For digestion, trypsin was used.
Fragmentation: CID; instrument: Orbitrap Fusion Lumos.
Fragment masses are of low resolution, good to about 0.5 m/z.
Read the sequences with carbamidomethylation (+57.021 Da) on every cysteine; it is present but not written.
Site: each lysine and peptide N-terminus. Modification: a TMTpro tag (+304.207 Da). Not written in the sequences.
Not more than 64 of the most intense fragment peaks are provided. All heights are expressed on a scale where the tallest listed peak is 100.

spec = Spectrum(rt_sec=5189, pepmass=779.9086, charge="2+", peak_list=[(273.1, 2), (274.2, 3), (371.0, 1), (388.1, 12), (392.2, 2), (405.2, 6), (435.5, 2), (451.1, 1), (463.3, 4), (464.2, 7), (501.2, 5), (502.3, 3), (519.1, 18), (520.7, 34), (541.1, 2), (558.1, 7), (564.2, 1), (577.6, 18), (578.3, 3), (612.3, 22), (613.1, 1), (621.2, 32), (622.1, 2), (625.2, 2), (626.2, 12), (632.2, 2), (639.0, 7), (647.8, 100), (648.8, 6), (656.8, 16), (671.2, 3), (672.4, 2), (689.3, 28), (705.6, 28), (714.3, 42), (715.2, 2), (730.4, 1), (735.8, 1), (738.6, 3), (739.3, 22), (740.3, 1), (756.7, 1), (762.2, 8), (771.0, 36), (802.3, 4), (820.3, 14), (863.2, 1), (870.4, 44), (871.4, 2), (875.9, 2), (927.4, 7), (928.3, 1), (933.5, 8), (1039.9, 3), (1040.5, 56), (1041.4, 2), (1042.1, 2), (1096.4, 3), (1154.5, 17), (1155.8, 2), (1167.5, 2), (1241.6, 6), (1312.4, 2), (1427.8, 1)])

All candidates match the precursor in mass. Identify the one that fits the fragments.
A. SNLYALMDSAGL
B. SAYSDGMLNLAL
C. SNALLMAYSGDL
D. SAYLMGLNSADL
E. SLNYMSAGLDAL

D, which is SAYLMGLNSADL. Ion matches (b and y): 3 for A, 7 for B, 7 for C, 19 for D and 4 for E.

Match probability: 0.99
Fragment annotation: 1040.5 -> b7+ | 870.4 -> b5+ | 771.0 -> prec-H2O++ | 689.3 -> y7+ | 739.3 -> b4+ | 519.1 -> y5+ | 1154.5 -> b8+ | 820.3 -> y8+ | 388.1 -> y4-NH3+ | 626.2 -> b3+ | 933.5 -> y9+ | 927.4 -> b6+ | 1241.6 -> b9+ | 405.2 -> y4+ | 501.2 -> y5-H2O+ | 802.3 -> y8-H2O+ | 463.3 -> b2+ | 1096.4 -> y10+ | 671.2 -> y7-H2O+ | 392.2 -> b1+ | 1167.5 -> y11+ | 632.2 -> y6+ | 1041.4 -> b7+ 13C | 871.4 -> b5+ 13C | 928.3 -> b6+ 13C | 740.3 -> b4+ 13C